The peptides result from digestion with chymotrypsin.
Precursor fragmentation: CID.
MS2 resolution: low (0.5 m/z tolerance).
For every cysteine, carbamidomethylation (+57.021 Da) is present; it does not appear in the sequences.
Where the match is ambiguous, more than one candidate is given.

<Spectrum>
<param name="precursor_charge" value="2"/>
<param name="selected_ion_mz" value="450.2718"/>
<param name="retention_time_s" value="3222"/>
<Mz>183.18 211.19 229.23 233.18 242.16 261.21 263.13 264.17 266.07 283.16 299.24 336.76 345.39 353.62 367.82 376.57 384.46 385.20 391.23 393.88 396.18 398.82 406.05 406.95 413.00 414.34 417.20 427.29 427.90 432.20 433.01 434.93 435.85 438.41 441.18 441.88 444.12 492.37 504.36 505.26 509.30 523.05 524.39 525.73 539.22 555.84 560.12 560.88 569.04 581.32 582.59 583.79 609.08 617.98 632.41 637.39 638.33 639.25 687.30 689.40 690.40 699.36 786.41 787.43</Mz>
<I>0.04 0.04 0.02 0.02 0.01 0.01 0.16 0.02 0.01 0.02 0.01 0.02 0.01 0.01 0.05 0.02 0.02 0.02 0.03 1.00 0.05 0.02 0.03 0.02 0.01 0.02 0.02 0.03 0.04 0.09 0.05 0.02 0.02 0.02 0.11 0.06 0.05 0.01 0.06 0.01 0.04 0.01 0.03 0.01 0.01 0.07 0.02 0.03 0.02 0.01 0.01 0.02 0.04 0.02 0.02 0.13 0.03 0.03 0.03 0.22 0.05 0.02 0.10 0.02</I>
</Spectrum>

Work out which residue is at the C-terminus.
Phenylalanine, written F.

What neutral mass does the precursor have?
Evaluating 2 × (m/z − 1.00728) gives 898.529 Da.

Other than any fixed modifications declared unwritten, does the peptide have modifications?
No modification to report.

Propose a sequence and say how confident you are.
LPGQLKPF - very high

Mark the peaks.
y2 at 263.13; y3 at 391.23; y4 at 504.36; y6 at 689.40; y7 at 786.41; y7++ at 393.88; b2 at 211.19; b4 at 396.18; b5 at 509.30; b6 at 637.39; a2 at 183.18; p-H2O++ at 441.18; y4 iso1 at 505.26; b6 iso1 at 638.33; y6 iso1 at 690.40; y7 iso1 at 787.43

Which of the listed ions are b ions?
b2, b4, b5 and b6.